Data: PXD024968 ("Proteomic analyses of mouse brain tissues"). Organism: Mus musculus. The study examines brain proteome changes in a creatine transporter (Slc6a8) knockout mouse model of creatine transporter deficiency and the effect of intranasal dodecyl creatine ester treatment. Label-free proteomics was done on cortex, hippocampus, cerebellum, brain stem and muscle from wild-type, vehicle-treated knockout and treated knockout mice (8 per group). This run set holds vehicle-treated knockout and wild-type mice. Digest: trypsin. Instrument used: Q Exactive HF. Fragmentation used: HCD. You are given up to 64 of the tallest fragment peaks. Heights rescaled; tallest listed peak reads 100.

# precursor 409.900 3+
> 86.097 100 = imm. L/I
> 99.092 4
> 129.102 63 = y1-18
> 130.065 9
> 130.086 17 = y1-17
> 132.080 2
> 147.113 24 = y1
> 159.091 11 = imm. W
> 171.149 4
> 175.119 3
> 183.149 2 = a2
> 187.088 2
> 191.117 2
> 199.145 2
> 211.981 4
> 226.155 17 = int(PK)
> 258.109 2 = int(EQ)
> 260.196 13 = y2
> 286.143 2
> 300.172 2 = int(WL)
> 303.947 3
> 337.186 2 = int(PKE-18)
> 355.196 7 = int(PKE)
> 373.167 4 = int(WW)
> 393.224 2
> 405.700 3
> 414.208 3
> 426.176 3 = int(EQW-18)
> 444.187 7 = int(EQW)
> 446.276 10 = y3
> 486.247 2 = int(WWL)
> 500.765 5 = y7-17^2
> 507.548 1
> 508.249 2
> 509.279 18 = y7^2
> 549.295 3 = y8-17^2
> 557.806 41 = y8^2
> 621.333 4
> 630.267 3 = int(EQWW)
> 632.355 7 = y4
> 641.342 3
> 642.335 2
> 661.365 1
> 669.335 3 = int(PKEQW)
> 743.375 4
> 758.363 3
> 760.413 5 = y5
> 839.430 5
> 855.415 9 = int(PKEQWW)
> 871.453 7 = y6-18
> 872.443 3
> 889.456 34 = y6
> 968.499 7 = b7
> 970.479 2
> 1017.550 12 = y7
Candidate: IPKEQWWLK (99%)
PTMs: none
Chemical formula: C61H90N14O13
Matched intensity: 86%
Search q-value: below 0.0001
Observed mass: 1226.678 Da